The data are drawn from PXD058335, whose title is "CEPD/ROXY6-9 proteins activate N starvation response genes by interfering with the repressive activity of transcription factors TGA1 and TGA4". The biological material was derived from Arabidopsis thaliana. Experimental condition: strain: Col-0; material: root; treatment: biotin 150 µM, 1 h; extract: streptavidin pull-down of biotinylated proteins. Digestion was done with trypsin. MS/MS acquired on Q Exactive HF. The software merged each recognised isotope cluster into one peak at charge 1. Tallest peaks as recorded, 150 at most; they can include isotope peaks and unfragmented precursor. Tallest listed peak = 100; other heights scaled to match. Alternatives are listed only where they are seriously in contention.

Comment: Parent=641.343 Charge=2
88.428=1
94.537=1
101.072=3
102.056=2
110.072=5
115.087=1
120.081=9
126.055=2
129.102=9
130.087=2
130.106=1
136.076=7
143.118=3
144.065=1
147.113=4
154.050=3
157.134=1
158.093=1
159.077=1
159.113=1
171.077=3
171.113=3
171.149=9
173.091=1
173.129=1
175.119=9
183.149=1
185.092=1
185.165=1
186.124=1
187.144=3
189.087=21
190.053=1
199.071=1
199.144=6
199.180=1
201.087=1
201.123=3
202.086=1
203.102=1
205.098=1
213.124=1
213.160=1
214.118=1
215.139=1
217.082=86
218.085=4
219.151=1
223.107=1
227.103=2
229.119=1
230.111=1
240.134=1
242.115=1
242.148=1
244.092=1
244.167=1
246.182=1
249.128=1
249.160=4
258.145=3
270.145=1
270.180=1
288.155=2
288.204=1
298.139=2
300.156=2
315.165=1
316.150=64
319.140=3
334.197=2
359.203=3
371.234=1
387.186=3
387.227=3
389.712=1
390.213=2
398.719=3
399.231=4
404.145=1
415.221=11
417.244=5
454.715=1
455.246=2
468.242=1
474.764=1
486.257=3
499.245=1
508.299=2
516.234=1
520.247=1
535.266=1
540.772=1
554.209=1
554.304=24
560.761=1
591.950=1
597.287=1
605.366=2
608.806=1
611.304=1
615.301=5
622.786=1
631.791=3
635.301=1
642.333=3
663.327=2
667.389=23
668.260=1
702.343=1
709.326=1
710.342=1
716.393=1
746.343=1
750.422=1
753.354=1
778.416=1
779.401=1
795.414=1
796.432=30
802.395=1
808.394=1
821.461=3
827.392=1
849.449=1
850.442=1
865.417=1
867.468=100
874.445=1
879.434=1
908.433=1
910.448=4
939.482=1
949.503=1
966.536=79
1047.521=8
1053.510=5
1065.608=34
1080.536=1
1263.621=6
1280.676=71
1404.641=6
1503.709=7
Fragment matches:
mz,ion
175.119,y1 +R
288.204,y2 +L
417.244,y3 +T[+27.9949]
554.304,y4 +H
667.389,y5 +I
334.197,y5^2
796.432,y6 +E
398.719,y6^2
867.468,y7 +A
966.536,y8 +V
1065.608,y9 +V
217.082,b2 +SE
316.150,b3 +V
415.221,b4 +V
486.257,b5 +A
615.301,b6 +E
158.093,y1-17
399.231,y3-18
778.416,y6-18
779.401,y6-17
389.712,y6-18^2
849.449,y7-18
850.442,y7-17
949.503,y8-17
474.764,y8-18^2
199.071,b2-18
298.139,b3-18
468.242,b5-18
597.287,b6-18
189.087,a2
288.155,a3
143.118,int. VA-28
171.113,int. VA
171.149,int. VV-28
173.091,int. AE-28
199.144,int. VV
201.087,int. AE
201.123,int. EV-28
229.119,int. EV
270.180,int. VVA
300.156,int. VAE
102.056,immonium E
110.072,immonium H
218.085,b2 M+1
Peptide candidates: {"SEVVAEIHT[+27.9949]LR": 0.90}
Modified residues: formylation on T9 | Intensity explained: 69% | Bond coverage: 9 of 10 | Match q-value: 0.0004 | Residues the ladder does not order: S1-E2